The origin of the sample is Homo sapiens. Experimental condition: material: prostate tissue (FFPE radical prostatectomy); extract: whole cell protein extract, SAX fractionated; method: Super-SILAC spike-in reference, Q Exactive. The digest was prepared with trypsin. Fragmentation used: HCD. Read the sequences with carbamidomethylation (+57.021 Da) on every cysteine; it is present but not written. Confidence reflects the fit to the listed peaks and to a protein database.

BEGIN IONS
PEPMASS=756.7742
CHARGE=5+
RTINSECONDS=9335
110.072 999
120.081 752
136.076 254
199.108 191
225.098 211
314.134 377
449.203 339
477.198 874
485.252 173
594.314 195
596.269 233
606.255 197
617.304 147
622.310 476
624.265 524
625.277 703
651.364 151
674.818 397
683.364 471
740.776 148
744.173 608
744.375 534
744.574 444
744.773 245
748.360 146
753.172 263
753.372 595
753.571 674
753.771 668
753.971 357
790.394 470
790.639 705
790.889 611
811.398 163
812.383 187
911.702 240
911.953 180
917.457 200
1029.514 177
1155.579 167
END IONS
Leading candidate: HSLFHPEDTGQVFQVSHSFPHPLYDM(ox)SLLKNR, highly likely
Mods: oxidation on M26
Mass error: +0.8 ppm
Protein: Prostate-specific antigen (KLK3, P07288)
Location: 78-109
Organism: Homo sapiens
Measured neutral mass: 3778.835 Da
Explained peaks: 1155.58 = y9; 683.36 = y11 2+; 1029.51 = y17 2+; 225.10 = b2; 485.25 = b4; 622.31 = b5; 625.28 = b11 2+; 674.82 = b12 2+; 748.36 = b13 2+; 812.38 = b14 2+; 651.36 = y11-CH4SO 2+; 594.31 = a5; 753.17 = precursor-H2O 5+; 753.37 = precursor-NH3 5+; 110.07 = immonium H; 120.08 = immonium F; 136.08 = immonium Y; 753.57 = precursor-NH3 5+ 13C; 753.77 = precursor-NH3 5+ 13C2; 753.97 = precursor-NH3 5+ 13C3